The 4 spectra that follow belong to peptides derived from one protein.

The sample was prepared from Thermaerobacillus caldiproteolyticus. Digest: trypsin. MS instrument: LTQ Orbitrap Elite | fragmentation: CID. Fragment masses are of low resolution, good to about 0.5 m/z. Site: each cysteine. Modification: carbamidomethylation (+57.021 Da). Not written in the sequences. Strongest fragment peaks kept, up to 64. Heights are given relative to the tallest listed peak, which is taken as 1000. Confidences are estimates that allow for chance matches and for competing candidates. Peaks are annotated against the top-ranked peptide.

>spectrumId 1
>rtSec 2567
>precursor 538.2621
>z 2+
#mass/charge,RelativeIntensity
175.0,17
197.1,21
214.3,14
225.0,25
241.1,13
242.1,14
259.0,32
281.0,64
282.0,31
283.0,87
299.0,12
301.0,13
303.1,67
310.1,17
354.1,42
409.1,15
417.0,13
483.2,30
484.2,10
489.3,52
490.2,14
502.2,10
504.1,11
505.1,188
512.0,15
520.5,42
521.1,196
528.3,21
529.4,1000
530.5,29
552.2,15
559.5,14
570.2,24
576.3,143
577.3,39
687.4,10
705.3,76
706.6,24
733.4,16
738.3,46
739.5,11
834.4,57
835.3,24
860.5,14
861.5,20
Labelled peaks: 225.0: b(2)-NH3, 303.1: y(2), 354.1: b(3)-NH3, 483.2: b(4)-NH3, 484.2: b(4)-NH3 M+1, 489.3: y(3), 490.2: y(3) M+1, 529.4: p-H2O++, 570.2: b(5)-NH3, 576.3: y(4), 577.3: y(4) M+1, 705.3: y(5), 834.4: y(6), 835.3: y(6) M+1
Sequence: QLEESWQR - 99%

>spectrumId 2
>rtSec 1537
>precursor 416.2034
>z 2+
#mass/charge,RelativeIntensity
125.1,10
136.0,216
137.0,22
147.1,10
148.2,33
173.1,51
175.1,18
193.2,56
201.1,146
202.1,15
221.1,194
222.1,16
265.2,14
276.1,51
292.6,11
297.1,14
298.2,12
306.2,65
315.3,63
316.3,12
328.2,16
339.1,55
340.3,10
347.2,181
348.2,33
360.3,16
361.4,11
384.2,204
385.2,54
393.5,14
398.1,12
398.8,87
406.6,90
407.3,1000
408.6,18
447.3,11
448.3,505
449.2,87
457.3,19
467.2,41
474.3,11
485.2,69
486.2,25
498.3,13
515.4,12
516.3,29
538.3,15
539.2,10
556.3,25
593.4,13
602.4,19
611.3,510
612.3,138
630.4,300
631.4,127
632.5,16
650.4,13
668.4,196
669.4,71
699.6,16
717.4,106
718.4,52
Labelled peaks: 193.2: a(2), 221.1: b(2), 276.1: y(2), 306.2: y(5)++, 347.2: y(3), 384.2: b(3), 385.2: b(3) M+1, 407.3: p-H2O++, 448.3: y(4), 449.2: y(4) M+1, 467.2: b(4)-H2O, 485.2: b(4), 486.2: b(4) M+1, 556.3: b(5), 611.3: y(5), 612.3: y(5) M+1, 668.4: y(6), 669.4: y(6) M+1
Sequence: YGYTATR - 99%

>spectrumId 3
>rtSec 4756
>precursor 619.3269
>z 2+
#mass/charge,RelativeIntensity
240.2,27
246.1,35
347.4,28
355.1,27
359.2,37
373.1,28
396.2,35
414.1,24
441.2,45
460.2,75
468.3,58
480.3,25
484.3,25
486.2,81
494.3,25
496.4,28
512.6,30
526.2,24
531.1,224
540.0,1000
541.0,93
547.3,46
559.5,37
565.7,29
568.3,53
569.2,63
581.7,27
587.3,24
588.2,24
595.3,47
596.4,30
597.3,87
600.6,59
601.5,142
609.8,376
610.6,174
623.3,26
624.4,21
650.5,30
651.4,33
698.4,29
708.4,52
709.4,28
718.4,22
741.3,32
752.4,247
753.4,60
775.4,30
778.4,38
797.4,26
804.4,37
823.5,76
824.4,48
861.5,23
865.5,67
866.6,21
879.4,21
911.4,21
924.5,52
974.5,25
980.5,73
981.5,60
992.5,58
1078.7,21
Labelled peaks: 246.1: y(2), 355.1: b(4)-H2O, 359.2: y(3), 373.1: b(4), 460.2: y(4), 468.3: b(5)-H2O, 486.2: b(5), 587.3: a(6), 597.3: b(6)-H2O, 610.6: p-H2O++, 623.3: y(5), 752.4: y(6), 753.4: y(6) M+1, 778.4: b(7), 861.5: b(8)-H2O, 865.5: y(7), 866.6: y(7) M+1, 879.4: b(8), 974.5: b(9)-H2O, 980.5: y(8), 992.5: b(9)
Sequence: GSIDIEYTLAR - 99%

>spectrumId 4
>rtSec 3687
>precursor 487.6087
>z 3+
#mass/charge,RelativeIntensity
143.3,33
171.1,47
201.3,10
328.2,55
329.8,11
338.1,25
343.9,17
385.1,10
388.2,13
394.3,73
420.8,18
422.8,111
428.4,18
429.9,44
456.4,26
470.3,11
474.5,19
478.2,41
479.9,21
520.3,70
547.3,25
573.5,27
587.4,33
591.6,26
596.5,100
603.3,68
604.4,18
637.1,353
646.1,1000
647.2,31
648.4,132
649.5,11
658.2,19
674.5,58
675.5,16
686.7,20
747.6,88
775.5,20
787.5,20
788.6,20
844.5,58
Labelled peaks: 143.3: a(2), 171.1: b(2), 394.3: b(7)++, 429.9: b(8)++, 456.4: y(4)-H2O, 587.4: y(10)-H2O++, 596.5: y(10)++, 603.3: y(5), 604.4: y(5) M+1, 637.1: y(11)-H2O++, 646.1: y(11)++, 674.5: y(6), 675.5: y(6) M+1, 775.5: y(7), 787.5: b(7)
Sequence: GIVRPYTAEDVIK - 99%

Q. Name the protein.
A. Isocitrate lyase (HNR31_001611, A0A7W0BYS1).

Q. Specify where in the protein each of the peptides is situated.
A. QLEESWQR (9-16), GIVRPYTAEDVIK (22-34), GSIDIEYTLAR (37-47), YGYTATR (382-388).

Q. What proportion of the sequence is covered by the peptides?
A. 9% of the protein: 39 of 427 residues.